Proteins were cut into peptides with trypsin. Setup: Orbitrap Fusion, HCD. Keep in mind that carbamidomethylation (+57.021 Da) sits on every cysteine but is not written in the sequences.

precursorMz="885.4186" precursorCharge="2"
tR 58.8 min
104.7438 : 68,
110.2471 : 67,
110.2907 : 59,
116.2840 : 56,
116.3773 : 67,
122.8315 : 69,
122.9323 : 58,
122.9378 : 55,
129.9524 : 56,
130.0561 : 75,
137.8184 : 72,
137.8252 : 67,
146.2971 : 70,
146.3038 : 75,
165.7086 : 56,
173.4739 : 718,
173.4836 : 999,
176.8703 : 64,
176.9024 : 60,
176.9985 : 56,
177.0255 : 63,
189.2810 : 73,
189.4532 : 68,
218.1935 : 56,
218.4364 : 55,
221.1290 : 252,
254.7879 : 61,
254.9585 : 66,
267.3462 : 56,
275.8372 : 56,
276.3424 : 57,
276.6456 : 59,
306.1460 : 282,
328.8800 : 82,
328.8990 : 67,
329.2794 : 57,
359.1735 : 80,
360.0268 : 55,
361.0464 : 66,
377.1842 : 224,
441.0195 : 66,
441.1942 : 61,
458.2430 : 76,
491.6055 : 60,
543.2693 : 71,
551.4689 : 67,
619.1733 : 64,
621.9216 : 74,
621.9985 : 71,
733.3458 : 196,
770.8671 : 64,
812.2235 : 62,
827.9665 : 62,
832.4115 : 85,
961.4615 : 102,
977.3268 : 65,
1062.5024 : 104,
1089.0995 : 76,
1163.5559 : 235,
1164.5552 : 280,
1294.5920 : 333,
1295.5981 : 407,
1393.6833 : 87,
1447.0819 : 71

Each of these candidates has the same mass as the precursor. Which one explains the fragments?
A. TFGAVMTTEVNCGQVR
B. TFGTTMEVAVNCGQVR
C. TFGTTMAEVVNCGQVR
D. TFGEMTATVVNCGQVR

Option A: TFGAVMTTEVNCGQVR. Series b and y, matched ions: 9 for A, 3 for B, 3 for C and 3 for D.

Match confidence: 99%
Marked peaks: {"1295.5981": "y11 13C", "1294.5920": "y11", "306.1460": "b3", "1164.5552": "y10 13C", "221.1290": "a2", "1163.5559": "y10", "377.1842": "b4", "733.3458": "y6", "1062.5024": "y9", "961.4615": "y8", "1393.6833": "y12", "832.4115": "y7", "359.1735": "b4-H2O", "458.2430": "b5-H2O"}